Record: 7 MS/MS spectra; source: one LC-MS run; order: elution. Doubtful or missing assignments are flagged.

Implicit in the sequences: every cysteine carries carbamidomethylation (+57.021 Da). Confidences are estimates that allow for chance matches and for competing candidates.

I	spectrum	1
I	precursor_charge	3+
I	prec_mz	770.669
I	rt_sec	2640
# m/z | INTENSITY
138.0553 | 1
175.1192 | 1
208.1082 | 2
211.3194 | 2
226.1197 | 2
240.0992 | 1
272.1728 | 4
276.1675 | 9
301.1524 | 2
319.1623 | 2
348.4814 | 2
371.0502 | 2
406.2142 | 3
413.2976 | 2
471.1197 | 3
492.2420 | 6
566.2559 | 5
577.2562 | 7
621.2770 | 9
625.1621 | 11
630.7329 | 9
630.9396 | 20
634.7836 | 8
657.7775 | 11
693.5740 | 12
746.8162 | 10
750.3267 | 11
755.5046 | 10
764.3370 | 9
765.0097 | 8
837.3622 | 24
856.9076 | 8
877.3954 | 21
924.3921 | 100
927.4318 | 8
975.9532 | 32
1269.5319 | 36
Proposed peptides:
* QPGSVDKTQ(+0.98)DDDVSSEETDTR, 0.55
* QPGSVDKTQDDDVSSEETDTR selected as M+1, 0.35
Deamidation and a 13C precursor both add about 1 Da.
Ion assignments for the leading candidate: {"175.1192": "y1", "276.1675": "y2", "492.2420": "y4", "750.3267": "y6", "837.3622": "y7", "924.3921": "y8", "226.1197": "b2", "208.1082": "b2-18", "566.2559": "b6-18", "1269.5319": "b12-18"}

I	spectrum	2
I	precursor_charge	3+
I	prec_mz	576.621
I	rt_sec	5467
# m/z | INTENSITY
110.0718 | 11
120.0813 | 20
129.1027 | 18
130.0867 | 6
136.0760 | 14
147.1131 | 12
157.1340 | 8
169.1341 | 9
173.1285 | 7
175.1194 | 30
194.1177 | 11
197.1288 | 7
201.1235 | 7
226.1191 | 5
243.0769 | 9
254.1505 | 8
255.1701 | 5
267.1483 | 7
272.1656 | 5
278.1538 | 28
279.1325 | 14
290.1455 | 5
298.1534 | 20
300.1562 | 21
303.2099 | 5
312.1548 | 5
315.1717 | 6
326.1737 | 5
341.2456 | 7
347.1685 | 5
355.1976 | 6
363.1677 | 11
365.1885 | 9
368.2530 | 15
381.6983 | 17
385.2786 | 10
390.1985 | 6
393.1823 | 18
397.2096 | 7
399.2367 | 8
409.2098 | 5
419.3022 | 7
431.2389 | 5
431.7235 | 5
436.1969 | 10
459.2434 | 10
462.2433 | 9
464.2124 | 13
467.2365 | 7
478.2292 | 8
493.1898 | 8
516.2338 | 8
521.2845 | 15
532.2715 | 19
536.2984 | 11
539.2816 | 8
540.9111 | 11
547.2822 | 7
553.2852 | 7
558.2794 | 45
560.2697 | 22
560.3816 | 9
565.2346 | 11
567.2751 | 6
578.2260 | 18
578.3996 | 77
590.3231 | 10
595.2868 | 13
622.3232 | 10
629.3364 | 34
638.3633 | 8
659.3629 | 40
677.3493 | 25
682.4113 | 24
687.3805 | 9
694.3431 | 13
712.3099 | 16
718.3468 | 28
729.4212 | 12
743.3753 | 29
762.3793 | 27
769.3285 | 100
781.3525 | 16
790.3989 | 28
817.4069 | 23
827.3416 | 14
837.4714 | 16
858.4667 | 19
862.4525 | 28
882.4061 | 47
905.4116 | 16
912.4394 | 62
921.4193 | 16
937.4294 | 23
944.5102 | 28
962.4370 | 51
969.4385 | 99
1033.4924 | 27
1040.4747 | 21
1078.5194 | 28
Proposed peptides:
* HQVETVAGDMSLFHR selected as M+1, 0.99
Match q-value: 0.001
Ion assignments: {"175.1194": "y1", "459.2434": "y3", "659.3629": "y5", "790.3989": "y6", "905.4116": "y7", "962.4370": "y8", "1033.4924": "y9", "365.1885": "b3", "595.2868": "b5", "694.3431": "b6", "937.4294": "b9", "278.1538": "y4-17(2+)", "558.2794": "y10-17(2+)", "110.0718": "imm(H)", "120.0813": "imm(F)"}

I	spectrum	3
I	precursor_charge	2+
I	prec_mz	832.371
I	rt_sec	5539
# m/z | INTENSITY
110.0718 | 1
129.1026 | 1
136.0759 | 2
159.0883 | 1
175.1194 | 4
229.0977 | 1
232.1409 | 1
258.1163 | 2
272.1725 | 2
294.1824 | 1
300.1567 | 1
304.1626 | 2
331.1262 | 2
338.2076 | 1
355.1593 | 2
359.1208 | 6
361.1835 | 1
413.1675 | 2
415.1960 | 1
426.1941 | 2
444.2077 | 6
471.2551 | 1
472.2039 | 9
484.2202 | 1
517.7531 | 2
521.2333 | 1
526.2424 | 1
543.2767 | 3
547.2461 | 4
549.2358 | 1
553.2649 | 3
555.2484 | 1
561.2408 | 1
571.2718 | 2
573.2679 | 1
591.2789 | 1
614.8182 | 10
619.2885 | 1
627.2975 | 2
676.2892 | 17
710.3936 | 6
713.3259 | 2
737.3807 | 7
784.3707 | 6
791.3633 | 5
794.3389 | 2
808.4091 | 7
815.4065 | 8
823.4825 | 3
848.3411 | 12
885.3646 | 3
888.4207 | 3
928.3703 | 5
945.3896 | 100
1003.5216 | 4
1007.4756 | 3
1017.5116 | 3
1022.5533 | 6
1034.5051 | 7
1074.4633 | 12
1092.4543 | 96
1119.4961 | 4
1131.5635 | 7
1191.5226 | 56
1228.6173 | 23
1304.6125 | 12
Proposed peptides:
* N(+0.98)GDALVFPGDEGEEGR selected as M+1, 0.90
Ion assignments: {"175.1194": "y1", "232.1409": "y2", "361.1835": "y3", "547.2461": "y5", "676.2892": "y6", "848.3411": "y8", "945.3896": "y9", "1092.4543": "y10", "1191.5226": "y11", "1304.6125": "y12", "359.1208": "b4", "472.2039": "b5", "571.2718": "b6", "928.3703": "y9-17", "553.2649": "b6-18", "331.1262": "a4", "444.2077": "a5", "543.2767": "a6", "300.1567": "DAL internal"}

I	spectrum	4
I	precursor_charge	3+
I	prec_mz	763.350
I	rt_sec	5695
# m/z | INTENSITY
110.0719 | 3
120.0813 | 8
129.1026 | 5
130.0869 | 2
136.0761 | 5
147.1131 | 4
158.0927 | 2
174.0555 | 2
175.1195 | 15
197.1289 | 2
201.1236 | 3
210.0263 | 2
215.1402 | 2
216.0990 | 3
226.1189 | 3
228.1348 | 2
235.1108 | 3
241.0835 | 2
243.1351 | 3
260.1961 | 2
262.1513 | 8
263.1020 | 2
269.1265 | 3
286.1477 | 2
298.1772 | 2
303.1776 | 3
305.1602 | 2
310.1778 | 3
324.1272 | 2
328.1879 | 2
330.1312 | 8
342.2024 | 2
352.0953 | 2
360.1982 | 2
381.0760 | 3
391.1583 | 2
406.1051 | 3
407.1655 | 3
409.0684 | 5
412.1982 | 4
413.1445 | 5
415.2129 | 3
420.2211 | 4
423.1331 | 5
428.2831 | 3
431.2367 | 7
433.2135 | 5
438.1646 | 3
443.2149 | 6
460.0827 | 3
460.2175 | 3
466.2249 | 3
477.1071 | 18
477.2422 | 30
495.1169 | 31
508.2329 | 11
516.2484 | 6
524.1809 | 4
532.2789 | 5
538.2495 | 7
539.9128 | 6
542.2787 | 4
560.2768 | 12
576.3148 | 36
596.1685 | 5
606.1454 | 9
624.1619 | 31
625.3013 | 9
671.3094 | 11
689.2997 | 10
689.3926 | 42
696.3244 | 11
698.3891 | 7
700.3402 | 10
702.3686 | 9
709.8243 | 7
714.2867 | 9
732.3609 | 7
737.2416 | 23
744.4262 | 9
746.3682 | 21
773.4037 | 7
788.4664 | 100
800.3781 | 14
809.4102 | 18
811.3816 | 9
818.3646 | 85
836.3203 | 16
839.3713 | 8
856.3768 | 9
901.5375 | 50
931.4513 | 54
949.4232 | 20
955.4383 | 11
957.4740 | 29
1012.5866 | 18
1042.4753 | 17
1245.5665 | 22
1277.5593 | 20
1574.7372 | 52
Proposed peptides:
* FDQADHPSLW(+31.99)QLEEEQQR, 0.85
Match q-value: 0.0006
Ion assignments: {"175.1195": "y1", "303.1776": "y2", "431.2367": "y3", "560.2768": "y4", "818.3646": "y6", "931.4513": "y7", "466.2249": "y7(2+)", "1277.5593": "y9", "1574.7372": "y12", "949.4232": "y15(2+)", "263.1020": "b2", "391.1583": "b3", "714.2867": "b6", "158.0927": "y1-17", "286.1477": "y2-17", "542.2787": "y4-18", "671.3094": "y5-18", "1042.4753": "y8-17", "856.3768": "b14-17(2+)", "235.1108": "a2", "298.1772": "PSL internal", "324.1272": "ADH internal", "460.2175": "LW(+31.99)Q internal", "110.0719": "imm(H)", "120.0813": "imm(F)"}

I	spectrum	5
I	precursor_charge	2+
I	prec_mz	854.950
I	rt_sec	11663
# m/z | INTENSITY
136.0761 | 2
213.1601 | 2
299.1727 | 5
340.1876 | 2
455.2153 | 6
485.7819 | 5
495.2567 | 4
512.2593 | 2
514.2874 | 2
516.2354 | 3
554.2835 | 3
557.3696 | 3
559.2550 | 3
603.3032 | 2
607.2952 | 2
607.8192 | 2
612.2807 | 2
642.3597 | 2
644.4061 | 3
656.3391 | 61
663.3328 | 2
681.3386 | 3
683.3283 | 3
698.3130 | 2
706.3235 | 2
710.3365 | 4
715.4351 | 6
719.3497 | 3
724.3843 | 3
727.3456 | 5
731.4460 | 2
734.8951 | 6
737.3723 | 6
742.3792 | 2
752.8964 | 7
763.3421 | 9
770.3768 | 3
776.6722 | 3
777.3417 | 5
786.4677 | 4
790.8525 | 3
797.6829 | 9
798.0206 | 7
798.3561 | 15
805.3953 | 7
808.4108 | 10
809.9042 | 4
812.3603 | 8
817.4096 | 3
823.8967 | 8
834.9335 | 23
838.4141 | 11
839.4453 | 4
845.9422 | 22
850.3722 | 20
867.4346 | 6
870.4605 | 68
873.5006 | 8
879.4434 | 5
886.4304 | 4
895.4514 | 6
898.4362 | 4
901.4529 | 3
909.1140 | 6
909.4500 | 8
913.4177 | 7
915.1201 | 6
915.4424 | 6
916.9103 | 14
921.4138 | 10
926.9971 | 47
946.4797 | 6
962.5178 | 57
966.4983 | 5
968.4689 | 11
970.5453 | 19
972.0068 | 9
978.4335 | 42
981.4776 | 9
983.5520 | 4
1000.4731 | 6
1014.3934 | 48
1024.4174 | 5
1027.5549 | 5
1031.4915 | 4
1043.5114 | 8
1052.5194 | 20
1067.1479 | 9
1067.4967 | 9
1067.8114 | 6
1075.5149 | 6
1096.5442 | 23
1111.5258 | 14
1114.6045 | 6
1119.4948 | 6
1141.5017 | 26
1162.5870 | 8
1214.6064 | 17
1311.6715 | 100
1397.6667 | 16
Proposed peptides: no peptide assigned

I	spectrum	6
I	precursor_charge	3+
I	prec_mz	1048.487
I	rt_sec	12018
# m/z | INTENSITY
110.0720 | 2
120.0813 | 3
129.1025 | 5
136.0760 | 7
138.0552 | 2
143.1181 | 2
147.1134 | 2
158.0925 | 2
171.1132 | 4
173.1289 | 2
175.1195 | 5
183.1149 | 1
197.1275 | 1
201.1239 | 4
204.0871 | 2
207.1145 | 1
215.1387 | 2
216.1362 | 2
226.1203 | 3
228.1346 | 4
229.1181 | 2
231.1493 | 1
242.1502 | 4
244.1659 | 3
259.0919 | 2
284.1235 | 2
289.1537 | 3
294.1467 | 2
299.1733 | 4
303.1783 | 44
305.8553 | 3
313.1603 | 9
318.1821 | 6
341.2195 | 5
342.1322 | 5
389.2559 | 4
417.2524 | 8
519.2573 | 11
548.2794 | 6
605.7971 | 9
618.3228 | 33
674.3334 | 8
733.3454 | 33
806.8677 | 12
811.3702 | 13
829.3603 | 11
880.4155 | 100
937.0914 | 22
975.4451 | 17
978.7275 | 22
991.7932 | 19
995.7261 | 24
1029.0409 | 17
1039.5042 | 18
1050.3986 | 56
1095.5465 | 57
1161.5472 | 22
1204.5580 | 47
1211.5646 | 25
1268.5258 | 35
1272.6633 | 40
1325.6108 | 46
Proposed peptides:
* VAYGPEDEAREVEEELDDSKFDVTDQR selected as M+2, 0.90
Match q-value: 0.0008
Ion assignments: {"175.1195": "y1", "303.1783": "y2", "519.2573": "y4", "618.3228": "y5", "733.3454": "y6", "880.4155": "y7", "1095.5465": "y9", "548.2794": "y9(2+)", "605.7971": "y10(2+)", "1325.6108": "y11", "171.1132": "b2", "158.0925": "y1-17", "143.1181": "a2", "173.1289": "VT-28 internal", "183.1149": "VT-18 internal", "201.1239": "VT internal", "216.1362": "SK internal", "229.1181": "EV internal", "259.0919": "EE internal", "284.1235": "GPE internal", "342.1322": "PED internal", "120.0813": "imm(F)", "136.0760": "imm(Y)"}

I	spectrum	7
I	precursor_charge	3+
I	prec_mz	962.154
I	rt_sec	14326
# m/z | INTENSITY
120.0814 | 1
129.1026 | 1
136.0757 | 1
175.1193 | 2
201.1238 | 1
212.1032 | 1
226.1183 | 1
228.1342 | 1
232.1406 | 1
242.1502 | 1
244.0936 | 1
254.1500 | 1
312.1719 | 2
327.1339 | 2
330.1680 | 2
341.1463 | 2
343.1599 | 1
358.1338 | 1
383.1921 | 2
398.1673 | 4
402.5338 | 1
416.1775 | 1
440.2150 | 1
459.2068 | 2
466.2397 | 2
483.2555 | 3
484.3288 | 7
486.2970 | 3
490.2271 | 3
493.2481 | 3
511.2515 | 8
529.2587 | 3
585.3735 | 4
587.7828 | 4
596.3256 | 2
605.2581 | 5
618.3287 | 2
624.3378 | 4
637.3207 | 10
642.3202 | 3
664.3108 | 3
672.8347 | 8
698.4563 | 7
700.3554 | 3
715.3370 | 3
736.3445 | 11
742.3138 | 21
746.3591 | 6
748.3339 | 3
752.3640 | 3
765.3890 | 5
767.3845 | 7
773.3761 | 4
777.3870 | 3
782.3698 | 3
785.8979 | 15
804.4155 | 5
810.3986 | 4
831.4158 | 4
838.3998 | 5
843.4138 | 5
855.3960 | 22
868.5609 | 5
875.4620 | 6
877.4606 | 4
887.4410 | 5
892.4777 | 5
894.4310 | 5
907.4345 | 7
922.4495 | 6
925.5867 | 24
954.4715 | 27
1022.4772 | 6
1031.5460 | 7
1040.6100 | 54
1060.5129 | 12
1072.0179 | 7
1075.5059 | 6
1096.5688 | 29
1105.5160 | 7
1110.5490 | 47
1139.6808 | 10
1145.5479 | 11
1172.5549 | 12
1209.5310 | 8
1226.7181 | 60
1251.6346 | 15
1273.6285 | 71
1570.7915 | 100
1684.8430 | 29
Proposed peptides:
* GAEGTILVTEVENPSIYGVVLHDEEGR selected as M+1, 0.99
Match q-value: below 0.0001
Ion assignments: {"175.1193": "y1", "232.1406": "y2", "490.2271": "y4", "605.2581": "y5", "742.3138": "y6", "855.3960": "y7", "954.4715": "y8", "1110.5490": "y10", "1273.6285": "y11", "637.3207": "y11(2+)", "1570.7915": "y14", "785.8979": "y14(2+)", "1684.8430": "y15", "907.4345": "y16(2+)", "1072.0179": "y19(2+)", "416.1775": "b5", "529.2587": "b6", "777.3870": "y14-17(2+)", "398.1673": "b5-18", "511.2515": "b6-18", "624.3378": "b7-18", "201.1238": "VT internal", "212.1032": "NP internal", "244.0936": "EN internal", "330.1680": "VTE internal", "341.1463": "ENP internal", "343.1599": "VEN internal", "440.2150": "VENP internal", "459.2068": "TEVE internal", "136.0757": "imm(Y)"}

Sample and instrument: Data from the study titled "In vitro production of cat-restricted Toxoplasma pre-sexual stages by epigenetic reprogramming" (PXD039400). Organisms in this study: Homo sapiens and Toxoplasma gondii RH. The sample: strain: RH AP2XII-1 mAID / AP2XI-2 mAID; material: infected human foreskin fibroblast cells; genotype: AP2XII-1 and AP2XI-2 conditional double knockdown (auxin-inducible degron); treatment: indole-3-acetic acid (AP2 depletion); time: 48 h; medium: DMEM with 10% fetal bovine serum. The protease used was trypsin. Data were collected on Q Exactive HF.